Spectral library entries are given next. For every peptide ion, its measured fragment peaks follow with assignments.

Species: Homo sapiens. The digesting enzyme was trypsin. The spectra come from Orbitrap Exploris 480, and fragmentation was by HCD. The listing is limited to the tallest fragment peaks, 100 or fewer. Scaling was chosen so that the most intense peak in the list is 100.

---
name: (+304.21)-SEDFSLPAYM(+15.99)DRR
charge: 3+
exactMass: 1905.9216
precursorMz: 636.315
mz: [110.071,112.087,115.052,115.087,116.071,120.069,120.081,136.076,136.590,141.103,145.060,157.109,158.093,158.104,166.061,166.114,169.097,173.129,175.119,183.149,185.140,200.625,207.113,207.124,212.103,217.097,229.130,230.170,232.177,233.181,235.108,235.119,236.617,271.188,272.172,289.198,305.215,313.210,314.194,323.225,325.157,331.221,332.109,332.125,332.161,346.677,388.289,390.304,392.247,415.198,418.299,422.209,429.220,430.723,451.320,512.257,521.289,530.224,531.383,548.373,581.362,594.222,604.315,614.981,619.373,674.335,675.320,686.326,692.349,703.353,704.337,709.420,745.372,746.358,755.390,782.393,783.385,800.405,818.416,825.404,826.389,827.383,834.395,835.902,841.404,841.902,842.426,843.412,852.406,860.438,870.417,907.410,924.435,955.507,965.489,983.501,1010.512,1011.514,1043.529,1060.553]
intensity: [57,16,3,6,7,5,100,20,6,17,4,6,7,10,6,60,20,5,88,5,6,6,4,6,3,6,6,26,5,10,11,10,8,6,12,3,33,8,17,7,5,41,4,3,7,3,12,7,12,5,24,6,4,35,19,7,19,7,5,31,6,3,23,5,6,5,9,18,4,7,21,5,3,11,11,5,41,20,8,5,3,4,4,3,5,6,34,55,30,22,49,8,3,8,6,12,11,13,7,3]
label: [null,"immonium R-17",null,null,null,null,"immonium F","immonium Y",null,null,null,"y1-18","y1-17",null,null,"y2^2",null,null,"y1",null,null,null,null,null,null,null,null,null,null,null,null,null,null,null,null,null,"intact tag","y2-18","y2-17",null,null,"y2",null,null,"int(PAY)",null,null,null,"b1",null,null,null,"y3-17",null,null,null,"b2",null,null,null,null,"int(PAYM(+15.99)D)",null,"parent-64^3",null,null,null,null,"y5-64",null,null,null,null,null,"a4",null,"b4",null,null,null,null,"y6",null,null,null,null,"a5",null,"b5-18","y7-64","b5","y7-17","y7","a6","b6-18","b6",null,null,null,"y9-64"]
Match confidence: very high